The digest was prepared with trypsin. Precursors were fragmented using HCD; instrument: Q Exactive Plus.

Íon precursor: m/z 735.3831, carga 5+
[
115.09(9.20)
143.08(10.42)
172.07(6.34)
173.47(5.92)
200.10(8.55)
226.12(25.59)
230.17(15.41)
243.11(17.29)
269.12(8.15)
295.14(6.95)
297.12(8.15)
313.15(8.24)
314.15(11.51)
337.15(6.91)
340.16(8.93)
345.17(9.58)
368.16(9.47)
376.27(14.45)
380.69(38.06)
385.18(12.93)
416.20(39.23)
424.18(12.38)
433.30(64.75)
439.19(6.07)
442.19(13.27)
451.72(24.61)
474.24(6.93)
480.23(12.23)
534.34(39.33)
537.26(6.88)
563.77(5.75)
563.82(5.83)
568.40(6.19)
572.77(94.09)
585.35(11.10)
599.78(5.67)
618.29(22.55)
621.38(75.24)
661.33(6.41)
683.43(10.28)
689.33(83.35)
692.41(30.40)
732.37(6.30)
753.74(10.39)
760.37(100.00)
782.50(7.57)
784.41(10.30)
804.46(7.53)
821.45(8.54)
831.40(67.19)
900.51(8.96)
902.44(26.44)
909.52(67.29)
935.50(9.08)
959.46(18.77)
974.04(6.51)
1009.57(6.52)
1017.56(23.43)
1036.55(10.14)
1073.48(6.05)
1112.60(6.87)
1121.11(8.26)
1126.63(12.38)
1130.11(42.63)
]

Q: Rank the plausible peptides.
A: [+229.1629]-EDSGAAAAGNAAAQPQSEPLK[+229.1629]DVTNEASTGK[+229.1629]
Confidence: 0.99

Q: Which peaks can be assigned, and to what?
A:
mz,ion
760.37,b6
689.33,b5
621.38,y4
909.52,y13 2+
831.40,b7
433.30,y2
1130.11,y17 2+
534.34,y3
692.41,y5
902.44,b8
226.12,int. QP
1017.56,y15 2+
618.29,b4
959.46,b9
243.11,int. AGN
230.17,intact tag
376.27,y1
442.19,int. PQSE
314.15,int. AAGN
143.08,int. AA
753.74,y17 3+
683.43,int. PLK[+229.1629]D
1036.55,y8
115.09,int. AA-CO
935.50,y7
900.51,y13-H2O 2+
200.10,int. AQ
821.45,y6
1121.11,y17-H2O 2+
313.15,int. PQS
782.50,int. PLK[+229.1629]DV
804.46,y11 2+
295.14,int. PQS-H2O
474.24,b2
974.04,y14 2+
661.33,a5
172.07,int. GN
732.37,a6
568.40,int. PLK[+229.1629]

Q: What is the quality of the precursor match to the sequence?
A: The calculated m/z is 735.3842, so the error is -1.5 ppm.

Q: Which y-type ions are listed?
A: y1, y2, y3, y4, y5, y6, y7, y8, y11, y13, y14, y15 and y17.

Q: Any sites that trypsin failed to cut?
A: Number missed: 1, directly after K21.